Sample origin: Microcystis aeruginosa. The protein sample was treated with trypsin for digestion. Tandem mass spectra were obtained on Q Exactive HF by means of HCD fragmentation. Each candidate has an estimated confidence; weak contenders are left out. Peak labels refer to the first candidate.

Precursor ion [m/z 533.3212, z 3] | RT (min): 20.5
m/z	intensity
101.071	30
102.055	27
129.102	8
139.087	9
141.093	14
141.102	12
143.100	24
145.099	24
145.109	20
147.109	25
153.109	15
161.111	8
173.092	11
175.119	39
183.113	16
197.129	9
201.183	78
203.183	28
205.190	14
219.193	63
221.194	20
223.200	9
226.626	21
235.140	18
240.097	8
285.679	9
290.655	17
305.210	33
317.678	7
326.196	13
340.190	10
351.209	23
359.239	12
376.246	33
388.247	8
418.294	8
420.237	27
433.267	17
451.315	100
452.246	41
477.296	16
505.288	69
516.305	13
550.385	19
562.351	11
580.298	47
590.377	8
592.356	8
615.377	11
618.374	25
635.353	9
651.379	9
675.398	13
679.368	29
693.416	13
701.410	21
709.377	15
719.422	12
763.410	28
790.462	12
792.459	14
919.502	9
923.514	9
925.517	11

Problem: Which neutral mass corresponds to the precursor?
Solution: The calculation (m/z − 1.00728) × 3 returns 1596.942 Da.

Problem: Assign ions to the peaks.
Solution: 451.32 -> y1 +K(itraq8), 693.42 -> y3 +NQ, 452.25 -> b1 +(itraq8)-M(ox), 580.30 -> b2 +Q, 679.37 -> b3 +V, 792.46 -> b4 +I, 562.35 -> y2-NH3, 516.31 -> b2-CH4SO, 615.38 -> b3-CH4SO, 651.38 -> a3, 101.07 -> imm Q, 305.21 -> tag ion

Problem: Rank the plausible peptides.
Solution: (itraq8)-M(ox)QVILNQK(itraq8)
Conf.: very high, 99%

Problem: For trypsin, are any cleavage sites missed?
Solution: There are none.

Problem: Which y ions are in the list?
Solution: y1 and y3.

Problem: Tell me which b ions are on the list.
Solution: b1, b2, b3 and b4.